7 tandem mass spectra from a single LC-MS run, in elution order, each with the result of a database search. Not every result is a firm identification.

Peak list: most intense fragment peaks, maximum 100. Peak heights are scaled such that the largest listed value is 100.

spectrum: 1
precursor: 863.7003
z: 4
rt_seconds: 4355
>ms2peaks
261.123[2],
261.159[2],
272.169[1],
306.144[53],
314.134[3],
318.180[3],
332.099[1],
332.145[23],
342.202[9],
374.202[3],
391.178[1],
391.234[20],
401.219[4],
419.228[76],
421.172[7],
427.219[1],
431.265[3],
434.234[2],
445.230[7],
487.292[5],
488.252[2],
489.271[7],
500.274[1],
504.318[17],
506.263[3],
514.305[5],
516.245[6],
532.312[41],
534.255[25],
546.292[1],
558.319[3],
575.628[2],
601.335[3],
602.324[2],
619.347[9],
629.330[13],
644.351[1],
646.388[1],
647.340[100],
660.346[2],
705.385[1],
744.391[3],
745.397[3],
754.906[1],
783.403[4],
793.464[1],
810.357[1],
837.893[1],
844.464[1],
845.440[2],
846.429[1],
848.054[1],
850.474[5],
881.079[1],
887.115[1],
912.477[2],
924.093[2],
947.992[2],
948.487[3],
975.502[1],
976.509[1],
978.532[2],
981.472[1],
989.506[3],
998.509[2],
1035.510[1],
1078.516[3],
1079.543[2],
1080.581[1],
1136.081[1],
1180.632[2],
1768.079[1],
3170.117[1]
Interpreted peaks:
434.234: y4
646.388: y6
793.464: y7
850.474: y8
978.532: y9
1180.632: y11
975.502: y27³⁺
754.906: b14²⁺
575.628: b16³⁺
912.477: b17²⁺
947.992: b18²⁺
998.509: b19²⁺
1136.081: b21²⁺
989.506: b19-H2O²⁺
948.487: b18²⁺ iso1
First choice: RGPESLPVGHHDIITDVATFQTTQGFIVTASR isolated at M+1, probability 90%

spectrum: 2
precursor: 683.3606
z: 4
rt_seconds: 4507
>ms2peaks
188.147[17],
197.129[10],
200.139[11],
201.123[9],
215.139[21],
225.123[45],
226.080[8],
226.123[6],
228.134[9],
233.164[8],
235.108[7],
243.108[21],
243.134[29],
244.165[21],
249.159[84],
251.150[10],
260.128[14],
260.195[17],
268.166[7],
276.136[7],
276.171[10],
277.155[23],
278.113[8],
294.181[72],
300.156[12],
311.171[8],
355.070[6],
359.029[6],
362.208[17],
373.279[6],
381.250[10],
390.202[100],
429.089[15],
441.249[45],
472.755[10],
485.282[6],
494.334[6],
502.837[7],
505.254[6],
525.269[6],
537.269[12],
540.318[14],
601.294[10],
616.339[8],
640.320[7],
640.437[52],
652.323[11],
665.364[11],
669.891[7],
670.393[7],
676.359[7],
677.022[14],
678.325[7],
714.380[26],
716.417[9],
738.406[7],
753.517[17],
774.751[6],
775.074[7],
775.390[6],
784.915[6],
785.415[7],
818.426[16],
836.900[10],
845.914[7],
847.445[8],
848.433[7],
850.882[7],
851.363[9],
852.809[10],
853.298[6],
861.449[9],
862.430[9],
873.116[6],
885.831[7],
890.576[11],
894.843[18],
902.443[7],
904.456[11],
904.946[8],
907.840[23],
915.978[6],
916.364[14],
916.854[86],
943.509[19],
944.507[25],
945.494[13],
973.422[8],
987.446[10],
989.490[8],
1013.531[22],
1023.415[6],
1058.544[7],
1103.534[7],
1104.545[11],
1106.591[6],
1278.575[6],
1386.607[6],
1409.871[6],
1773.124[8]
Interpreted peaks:
260.195: y2
373.279: y3
640.437: y6
753.517: y7
890.576: y8
669.891: y12²⁺
784.915: y14²⁺
1013.531: y18²⁺
873.116: y23³⁺
277.155: b2
249.159: a2
670.393: y12²⁺ iso1
785.415: y14²⁺ iso1
First choice: LYN(deam)QGKPVNFDDYGDIHIPAVILK, probability 30%; alternatively LYNQ(deam)GKPVNFDDYGDIHIPAVILK, probability 30%; alternatively LYNQGKPVNFDDYGDIHIPAVILK isolated at M+1, probability 25%; alternatively LYNQGKPVN(deam)FDDYGDIHIPAVILK, probability 5%

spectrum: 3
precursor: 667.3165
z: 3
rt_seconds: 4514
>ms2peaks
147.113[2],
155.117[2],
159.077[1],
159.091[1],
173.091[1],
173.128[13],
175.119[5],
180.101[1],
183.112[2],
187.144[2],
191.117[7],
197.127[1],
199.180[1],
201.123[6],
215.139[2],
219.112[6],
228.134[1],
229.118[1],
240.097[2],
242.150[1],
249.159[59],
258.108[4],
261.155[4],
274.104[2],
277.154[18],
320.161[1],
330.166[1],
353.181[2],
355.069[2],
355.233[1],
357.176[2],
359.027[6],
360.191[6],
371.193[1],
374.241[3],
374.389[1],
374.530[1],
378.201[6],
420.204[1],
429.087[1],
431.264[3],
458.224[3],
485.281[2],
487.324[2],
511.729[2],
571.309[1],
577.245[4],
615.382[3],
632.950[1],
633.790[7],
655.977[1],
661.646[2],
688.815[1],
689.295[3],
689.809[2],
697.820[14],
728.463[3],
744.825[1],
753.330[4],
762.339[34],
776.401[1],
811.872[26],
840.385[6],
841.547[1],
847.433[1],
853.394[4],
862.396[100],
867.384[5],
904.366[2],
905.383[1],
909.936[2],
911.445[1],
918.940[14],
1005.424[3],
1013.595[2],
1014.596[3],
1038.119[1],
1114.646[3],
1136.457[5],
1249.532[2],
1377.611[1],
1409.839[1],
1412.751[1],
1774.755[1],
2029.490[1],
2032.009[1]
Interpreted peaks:
175.119: y1
577.245: y10²⁺
633.790: y11²⁺
697.820: y12²⁺
762.339: y13²⁺
811.872: y14²⁺
862.396: y15²⁺
918.940: y16²⁺
277.154: b2
378.201: b3
1136.457: y10-NH3
1377.611: y12-NH3
688.815: y12-H2O²⁺
753.330: y13-H2O²⁺
853.394: y15-H2O²⁺
909.936: y16-H2O²⁺
360.191: b3-H2O
249.159: a2
661.646: precursor-NH3³⁺
173.128: internal TV-CO
183.112: internal TV-H2O
187.144: internal LT-CO
197.127: internal LT-H2O
201.123: internal TV
215.139: internal LT
229.118: internal VE
240.097: internal EQ-H2O
242.150: internal QI
258.108: internal EQ
330.166: internal TVE
353.181: internal EQI-H2O
357.176: internal VEQ
371.193: internal EQI
458.224: internal TVEQ
First choice: YLTVEQIM(ox)T(-h2o)CVADTCRR, probability 30%; alternatively YLTVEQIM(ox)TCVADT(-h2o)CRR, probability 30%; alternatively YLTVEQIM(ox)TCVAD(-h2o)TCRR, probability 25%

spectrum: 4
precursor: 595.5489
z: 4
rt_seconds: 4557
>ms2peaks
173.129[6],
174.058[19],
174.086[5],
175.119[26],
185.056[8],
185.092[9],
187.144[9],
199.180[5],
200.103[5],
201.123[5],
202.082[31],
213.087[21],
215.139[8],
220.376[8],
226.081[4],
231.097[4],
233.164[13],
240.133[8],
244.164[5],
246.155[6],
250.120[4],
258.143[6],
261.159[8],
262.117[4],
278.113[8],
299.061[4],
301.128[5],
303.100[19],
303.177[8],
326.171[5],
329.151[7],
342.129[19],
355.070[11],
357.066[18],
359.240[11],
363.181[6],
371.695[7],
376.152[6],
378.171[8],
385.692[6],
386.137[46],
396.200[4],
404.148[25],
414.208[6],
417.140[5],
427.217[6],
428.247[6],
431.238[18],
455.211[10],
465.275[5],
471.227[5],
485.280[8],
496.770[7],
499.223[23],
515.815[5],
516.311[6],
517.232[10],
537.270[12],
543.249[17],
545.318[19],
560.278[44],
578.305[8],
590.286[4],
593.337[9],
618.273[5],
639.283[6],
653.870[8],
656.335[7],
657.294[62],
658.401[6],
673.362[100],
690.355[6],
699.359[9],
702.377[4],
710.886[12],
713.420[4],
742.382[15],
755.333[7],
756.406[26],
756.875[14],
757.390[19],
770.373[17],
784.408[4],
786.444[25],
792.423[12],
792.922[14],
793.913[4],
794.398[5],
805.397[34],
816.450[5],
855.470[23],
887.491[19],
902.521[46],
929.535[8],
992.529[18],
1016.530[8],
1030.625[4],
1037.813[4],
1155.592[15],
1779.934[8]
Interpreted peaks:
175.119: y1
359.240: y3
593.337: y5
756.406: y6
855.470: y7
992.529: y8
496.770: y8²⁺
1155.592: y9
578.305: y9²⁺
699.359: y11²⁺
756.875: y12²⁺
805.397: y13²⁺
537.270: y13³⁺
414.208: b3
543.249: b4
657.294: b5
329.151: b5²⁺
770.373: b6
385.692: b6²⁺
690.355: y11-H2O²⁺
396.200: b3-H2O
639.283: b5-H2O
742.382: a6
326.171: internal LPD
342.129: internal PDE
455.211: internal LPDE
618.273: internal PDEIY
755.333: internal PDEIYH
First choice: ERQENLPDEIYHVYSFALR, probability 99%

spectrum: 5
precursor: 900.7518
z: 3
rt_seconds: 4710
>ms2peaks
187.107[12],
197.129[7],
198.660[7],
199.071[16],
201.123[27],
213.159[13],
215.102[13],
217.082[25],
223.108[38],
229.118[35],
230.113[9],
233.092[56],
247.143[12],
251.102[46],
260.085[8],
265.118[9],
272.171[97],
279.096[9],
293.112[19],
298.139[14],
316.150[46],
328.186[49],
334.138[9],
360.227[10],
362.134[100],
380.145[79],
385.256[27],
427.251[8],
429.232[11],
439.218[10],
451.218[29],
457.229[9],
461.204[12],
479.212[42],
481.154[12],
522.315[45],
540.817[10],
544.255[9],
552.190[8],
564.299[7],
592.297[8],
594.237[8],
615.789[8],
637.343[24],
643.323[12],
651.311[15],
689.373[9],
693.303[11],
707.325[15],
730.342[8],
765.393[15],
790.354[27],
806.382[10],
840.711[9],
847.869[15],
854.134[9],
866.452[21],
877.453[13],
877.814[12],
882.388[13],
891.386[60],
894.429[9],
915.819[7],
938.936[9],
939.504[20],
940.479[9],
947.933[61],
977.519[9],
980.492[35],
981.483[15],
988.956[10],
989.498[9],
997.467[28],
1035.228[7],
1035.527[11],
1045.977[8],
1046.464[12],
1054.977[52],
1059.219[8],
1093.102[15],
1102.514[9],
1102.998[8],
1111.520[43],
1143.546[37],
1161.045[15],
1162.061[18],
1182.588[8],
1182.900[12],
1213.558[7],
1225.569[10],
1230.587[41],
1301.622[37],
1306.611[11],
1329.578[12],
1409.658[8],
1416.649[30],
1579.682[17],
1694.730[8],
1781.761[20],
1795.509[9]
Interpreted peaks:
272.171: y2
385.256: y3
522.315: y4
637.343: y5
765.393: y6
866.452: y7
980.492: y8
1143.546: y9
1230.587: y10
615.789: y10²⁺
1301.622: y11
651.311: y11²⁺
1416.649: y12
1579.682: y13
790.354: y13²⁺
1694.730: y14
847.869: y14²⁺
1781.761: y15
891.386: y15²⁺
947.933: y16²⁺
997.467: y17²⁺
1054.977: y18²⁺
1111.520: y19²⁺
1161.045: y20²⁺
1225.569: y21²⁺
251.102: b2
380.145: b3
479.212: b4
592.297: b5
707.325: b6
806.382: b7
1213.558: y10-NH3
882.388: y15-H2O²⁺
938.936: y16-H2O²⁺
988.956: y17-NH3²⁺
1045.977: y18-H2O²⁺
1046.464: y18-NH3²⁺
1102.514: y19-H2O²⁺
1102.998: y19-NH3²⁺
233.092: b2-H2O
362.134: b3-H2O
461.204: b4-H2O
223.108: a2
451.218: a4
564.299: a5
187.107: internal DV-CO
199.071: internal SE-H2O
201.123: internal LS
213.159: internal VL
215.102: internal DV
217.082: internal SE
229.118: internal EV
230.113: internal TQ
279.096: internal DY
298.139: internal SEV-H2O
316.150: internal SEV
328.186: internal VLD
427.251: internal VLDV
429.232: internal SEVL
457.229: internal EVLD
481.154: internal SDYD
First choice: YSEVLDVLSDYDASYNTQDHLPR, probability 99%

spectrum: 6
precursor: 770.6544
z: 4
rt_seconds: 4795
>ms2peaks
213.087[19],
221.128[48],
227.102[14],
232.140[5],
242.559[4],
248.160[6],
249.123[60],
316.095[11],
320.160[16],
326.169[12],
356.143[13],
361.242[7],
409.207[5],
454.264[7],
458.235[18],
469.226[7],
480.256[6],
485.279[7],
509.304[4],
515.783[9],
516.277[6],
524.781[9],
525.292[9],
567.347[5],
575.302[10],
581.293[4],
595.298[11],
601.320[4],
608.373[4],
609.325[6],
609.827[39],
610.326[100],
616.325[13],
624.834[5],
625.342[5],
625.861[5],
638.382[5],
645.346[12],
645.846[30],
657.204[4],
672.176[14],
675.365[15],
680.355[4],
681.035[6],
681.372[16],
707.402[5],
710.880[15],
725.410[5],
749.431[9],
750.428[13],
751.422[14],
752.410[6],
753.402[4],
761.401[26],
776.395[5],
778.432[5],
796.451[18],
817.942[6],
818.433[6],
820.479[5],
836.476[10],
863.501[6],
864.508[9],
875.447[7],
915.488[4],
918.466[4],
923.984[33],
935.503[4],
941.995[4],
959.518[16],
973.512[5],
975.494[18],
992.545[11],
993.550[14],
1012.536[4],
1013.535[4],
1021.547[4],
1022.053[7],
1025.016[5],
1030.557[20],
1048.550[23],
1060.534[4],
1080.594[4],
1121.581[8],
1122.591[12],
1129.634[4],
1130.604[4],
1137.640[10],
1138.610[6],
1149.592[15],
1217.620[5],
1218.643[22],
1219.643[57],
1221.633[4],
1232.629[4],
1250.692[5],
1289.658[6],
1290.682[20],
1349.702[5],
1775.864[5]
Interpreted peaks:
232.140: y2
458.235: y4
595.298: y5
836.476: y7
1048.550: y9
524.781: y9²⁺
1149.592: y10
575.302: y10²⁺
624.834: y11²⁺
1349.702: y12
675.365: y12²⁺
710.880: y13²⁺
761.401: y14²⁺
817.942: y15²⁺
875.447: y16²⁺
923.984: y17²⁺
616.325: y17³⁺
975.494: y18²⁺
1025.016: y19²⁺
1060.534: y20²⁺
638.382: b7
725.410: b8
796.451: b9
959.518: b10
1030.557: b11
1129.634: b12
1232.629: b13
515.783: y9-H2O²⁺
752.410: y14-H2O²⁺
915.488: y17-NH3²⁺
707.402: b8-H2O
778.432: b9-H2O
1012.536: b11-H2O
316.095: internal CPD
326.169: internal PDI
454.264: internal PDLK
567.347: internal PGSLVI
1013.535: b11-H2O iso1
First choice: APGSLVISAYAVCPDITATVTPDLKHPEGR isolated at M+1, probability 98%

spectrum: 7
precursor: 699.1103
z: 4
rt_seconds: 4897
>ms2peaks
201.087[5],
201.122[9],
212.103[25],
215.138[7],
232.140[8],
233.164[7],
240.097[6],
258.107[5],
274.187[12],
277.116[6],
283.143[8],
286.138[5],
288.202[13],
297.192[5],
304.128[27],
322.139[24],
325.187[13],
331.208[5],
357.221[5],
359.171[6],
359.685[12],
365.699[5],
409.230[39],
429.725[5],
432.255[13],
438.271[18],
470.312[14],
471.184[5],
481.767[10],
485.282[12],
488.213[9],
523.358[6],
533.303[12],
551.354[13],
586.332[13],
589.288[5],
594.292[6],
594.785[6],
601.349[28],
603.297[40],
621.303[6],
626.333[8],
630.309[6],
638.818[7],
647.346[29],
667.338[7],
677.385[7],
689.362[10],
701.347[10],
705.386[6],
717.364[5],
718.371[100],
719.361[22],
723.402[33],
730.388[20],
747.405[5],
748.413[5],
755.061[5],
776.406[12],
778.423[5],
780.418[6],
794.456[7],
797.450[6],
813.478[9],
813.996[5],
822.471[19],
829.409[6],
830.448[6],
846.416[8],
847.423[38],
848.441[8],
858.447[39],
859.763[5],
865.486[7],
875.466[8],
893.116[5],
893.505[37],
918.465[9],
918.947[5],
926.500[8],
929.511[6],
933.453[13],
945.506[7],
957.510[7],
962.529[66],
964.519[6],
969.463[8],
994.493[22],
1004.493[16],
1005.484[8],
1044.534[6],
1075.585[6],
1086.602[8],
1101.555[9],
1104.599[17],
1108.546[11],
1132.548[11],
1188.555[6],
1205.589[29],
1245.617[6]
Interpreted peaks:
409.230: y3
621.303: y5
718.371: y6
359.685: y6²⁺
846.416: y7
933.453: y8
1004.493: y9
1132.548: y10
1245.617: y11
918.465: y17²⁺
357.221: b3
470.312: b4
601.349: b5
730.388: b6
365.699: b6²⁺
858.447: b7
429.725: b7²⁺
957.510: b8
1044.534: b9
1101.555: b10
603.297: y5-H2O
701.347: y6-NH3
829.409: y7-NH3
830.448: a7
286.138: internal GVE
488.213: internal MEQV
847.423: y7 iso1
First choice: RLSLMEQVSGVEAFLQASQPPDPHR isolated at M+1, probability 99%

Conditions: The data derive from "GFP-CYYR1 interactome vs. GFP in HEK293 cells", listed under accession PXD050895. Origin (species): Homo sapiens. Recorded for this sample: strain: HEK293; material: cell lysate; extract: GFP-Trap affinity pull-down. Digest: trypsin. How were the spectra acquired? On Q Exactive HF-X, using HCD.